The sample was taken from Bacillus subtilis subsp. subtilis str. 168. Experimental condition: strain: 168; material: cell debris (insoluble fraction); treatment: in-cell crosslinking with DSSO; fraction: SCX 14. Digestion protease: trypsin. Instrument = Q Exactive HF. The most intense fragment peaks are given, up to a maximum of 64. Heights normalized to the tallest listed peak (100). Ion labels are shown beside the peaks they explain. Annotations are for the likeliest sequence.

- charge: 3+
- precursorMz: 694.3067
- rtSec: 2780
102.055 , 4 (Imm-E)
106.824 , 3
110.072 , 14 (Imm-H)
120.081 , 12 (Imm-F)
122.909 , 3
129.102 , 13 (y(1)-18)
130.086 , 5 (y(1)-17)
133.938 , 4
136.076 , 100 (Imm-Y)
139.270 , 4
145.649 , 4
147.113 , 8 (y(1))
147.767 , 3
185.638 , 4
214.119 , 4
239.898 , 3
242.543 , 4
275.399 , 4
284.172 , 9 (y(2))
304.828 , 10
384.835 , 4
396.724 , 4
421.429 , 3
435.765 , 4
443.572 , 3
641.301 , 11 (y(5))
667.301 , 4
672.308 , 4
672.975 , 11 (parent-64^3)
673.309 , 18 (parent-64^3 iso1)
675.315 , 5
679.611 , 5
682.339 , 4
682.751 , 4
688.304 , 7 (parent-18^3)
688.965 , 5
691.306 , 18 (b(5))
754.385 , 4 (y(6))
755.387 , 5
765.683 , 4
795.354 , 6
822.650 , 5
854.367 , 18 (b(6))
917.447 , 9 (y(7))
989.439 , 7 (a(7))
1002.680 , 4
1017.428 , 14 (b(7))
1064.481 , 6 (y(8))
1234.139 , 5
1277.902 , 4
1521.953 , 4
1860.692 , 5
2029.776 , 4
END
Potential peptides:
- RFEEEYYM[Oxidation]YLDQNHK (confident, 99%)
Mods: oxidation on M8 | Mass error: -0.7 ppm | Bond coverage: 8 of 14 | From protein: ATP synthase subunit alpha (atpA, P37808) | Location: 455-469